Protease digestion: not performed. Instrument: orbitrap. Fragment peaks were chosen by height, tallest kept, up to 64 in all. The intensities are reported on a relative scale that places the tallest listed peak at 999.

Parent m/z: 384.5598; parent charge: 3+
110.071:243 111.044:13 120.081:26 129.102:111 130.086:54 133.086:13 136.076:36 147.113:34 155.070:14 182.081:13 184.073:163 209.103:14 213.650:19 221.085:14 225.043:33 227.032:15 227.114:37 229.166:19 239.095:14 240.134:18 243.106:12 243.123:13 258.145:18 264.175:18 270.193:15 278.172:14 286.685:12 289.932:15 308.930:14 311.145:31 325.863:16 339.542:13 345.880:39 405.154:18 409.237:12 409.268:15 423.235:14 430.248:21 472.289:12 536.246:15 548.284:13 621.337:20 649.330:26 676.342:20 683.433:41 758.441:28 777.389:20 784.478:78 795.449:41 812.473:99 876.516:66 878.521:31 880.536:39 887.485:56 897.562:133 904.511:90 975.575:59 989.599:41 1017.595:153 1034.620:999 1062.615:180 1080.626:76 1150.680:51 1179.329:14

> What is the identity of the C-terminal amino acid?
The residue is alanine (A).

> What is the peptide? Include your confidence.
RLREKELHA 0.99

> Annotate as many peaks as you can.
110.07  immonium H
209.10  y2-18
213.65  b3^2
227.11  y2
270.19  b2
278.17  b4^2
409.27  b3-17
683.43  b5
784.48  a6
795.45  b6-17
812.47  b6
1034.62  a8
1062.62  b8

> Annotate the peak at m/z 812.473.
m/z 812.473 is labelled b6, which refers to the first 6 residues (RLREKE), charge 1+.